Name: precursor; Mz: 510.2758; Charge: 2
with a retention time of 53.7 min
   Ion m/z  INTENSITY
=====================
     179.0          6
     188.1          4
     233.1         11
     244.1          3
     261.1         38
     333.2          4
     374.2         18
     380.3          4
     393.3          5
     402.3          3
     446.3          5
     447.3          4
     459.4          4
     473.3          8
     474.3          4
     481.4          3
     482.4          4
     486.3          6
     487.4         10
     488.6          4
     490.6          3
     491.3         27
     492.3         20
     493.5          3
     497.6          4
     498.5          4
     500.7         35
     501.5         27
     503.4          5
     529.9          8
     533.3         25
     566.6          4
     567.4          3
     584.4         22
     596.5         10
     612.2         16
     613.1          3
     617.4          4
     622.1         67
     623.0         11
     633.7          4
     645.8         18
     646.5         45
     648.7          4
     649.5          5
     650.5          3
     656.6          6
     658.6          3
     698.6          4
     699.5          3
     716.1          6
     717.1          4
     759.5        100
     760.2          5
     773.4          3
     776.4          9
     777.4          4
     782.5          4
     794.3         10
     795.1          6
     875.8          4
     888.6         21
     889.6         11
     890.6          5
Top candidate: MEILSLGEK (prob. 99%)
Formula: C44H78N10O15S | Calculated mass: 1018.5369 Da | Precursor mass error: +0.2 ppm | Share of listed intensity explained: 40% | Bond coverage: 6 of 8 | Protein: Transcriptional regulator, TPR family (CD630_36680, Q181S0) | Species: Clostridioides difficile
Annotation:
y(3) 333.2
y(4) 446.3
y(5) 533.3
y(6) 646.5
y(7) 759.5
y(7)++ 380.3
y(8) 888.6
b(2) 261.1
b(3) 374.2
b(4) 487.4
a(2) 233.1
b(4) isotope 488.6
y(8) isotope 889.6

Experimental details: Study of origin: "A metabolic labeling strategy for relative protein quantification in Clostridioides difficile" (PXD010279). Organism: Clostridioides difficile 630. Recorded for this sample: strain: 630Δerm; material: cells; extract: cytosolic protein fraction; medium: brain heart infusion (BHI) complex medium; time: late exponential phase; internal standard: 15N-labelled cells grown on 15N-CDCM. The peptides come from proteins digested with trypsin. The fragmentation method was CID, and the measurements were made on LTQ Orbitrap Velos. Fragment masses are of low resolution, good to about 0.5 m/z.